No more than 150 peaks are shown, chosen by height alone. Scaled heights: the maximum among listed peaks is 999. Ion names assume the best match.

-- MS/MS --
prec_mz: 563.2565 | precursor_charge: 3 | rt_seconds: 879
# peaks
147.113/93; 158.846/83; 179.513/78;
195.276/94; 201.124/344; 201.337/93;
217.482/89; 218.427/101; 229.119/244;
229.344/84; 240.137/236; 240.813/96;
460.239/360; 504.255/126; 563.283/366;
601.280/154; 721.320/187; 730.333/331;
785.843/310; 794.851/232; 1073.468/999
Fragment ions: 147.113 (y(1) +K) | 460.239 (y(4) +PSE) | 1073.468 (y(9)) | 601.280 (y(10)(2+) +K) | 730.333 (y(12)(2+) +EE) | 794.851 (y(13)(2+) +E) | 229.119 (b(2) +VE) | 721.320 (y(12)-H2O(2+)) | 785.843 (y(13)-H2O(2+)) | 201.124 (a(2))
Possible sequences:
#1 VEEEKPEEEEPSEK (0.90)
Elemental formula: C70H110N16O32 | Backbone bonds with an ion: 6 of 13 | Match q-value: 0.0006 | Neutral mass: 1686.748 Da | Order not shown by the fragments: P6-E10, P11-E13

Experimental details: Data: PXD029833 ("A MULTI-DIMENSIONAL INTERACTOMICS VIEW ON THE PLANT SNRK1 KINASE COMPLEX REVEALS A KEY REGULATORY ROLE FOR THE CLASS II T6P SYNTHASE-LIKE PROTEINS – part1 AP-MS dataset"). Taxonomy: Arabidopsis thaliana. GSrhino tag affinity purification on IgG magnetic beads from total protein extracts (some with DSP cross-linking or digitonin, or TAP), on-bead or in-solution Trypsin/Lys-C digestion, label-free LC-MS/MS on LTQ Orbitrap Velos or Q Exactive. enzyme=trypsin.